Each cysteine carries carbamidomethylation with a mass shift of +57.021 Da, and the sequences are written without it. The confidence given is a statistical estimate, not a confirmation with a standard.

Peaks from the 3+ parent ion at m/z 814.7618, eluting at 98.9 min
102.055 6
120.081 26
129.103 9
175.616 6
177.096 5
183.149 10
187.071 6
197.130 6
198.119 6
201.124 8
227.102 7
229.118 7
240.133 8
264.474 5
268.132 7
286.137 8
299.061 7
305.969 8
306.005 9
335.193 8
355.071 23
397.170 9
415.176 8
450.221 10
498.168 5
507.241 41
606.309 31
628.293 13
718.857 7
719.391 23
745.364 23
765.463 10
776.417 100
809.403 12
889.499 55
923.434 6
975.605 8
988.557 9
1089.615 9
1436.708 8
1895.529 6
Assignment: EGVEVNPIDGTELTVLGLVGDTSK, very high, 99%
Modifications: none | Matched intensity: 62% | Bond coverage: 12 of 23 | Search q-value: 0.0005 | Protein match: 3-deoxy-D-arabino-heptulosonate 7-phosphate synthase (aroF1, Q187E1) | Neutral mass: 2441.264 Da | Residues the ladder does not order: E1-G2, E4-N6, P7-L13, T22-K24
Peak assignments:
y3 335.193
y4 450.221
y5 507.241
y6 606.309
y7 719.391
y8 776.417
y9 889.499
y10 988.557
y11 1089.615
b2 187.071
b3 286.137
b6 628.293
y1-H2O 129.103
b3-H2O 268.132
b4-H2O 397.170
a1 102.055
int(TV) 201.124
int(VE) 229.118

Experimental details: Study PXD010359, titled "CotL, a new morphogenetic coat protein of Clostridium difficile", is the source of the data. Species sampled: Clostridioides difficile 630. Recorded for this sample: strain: 630; material: spores; extract: total spore proteins, urea 8 M. Digestion of the proteins employed trypsin. Instrument used: Q Exactive HF. Fragmentation used: HCD.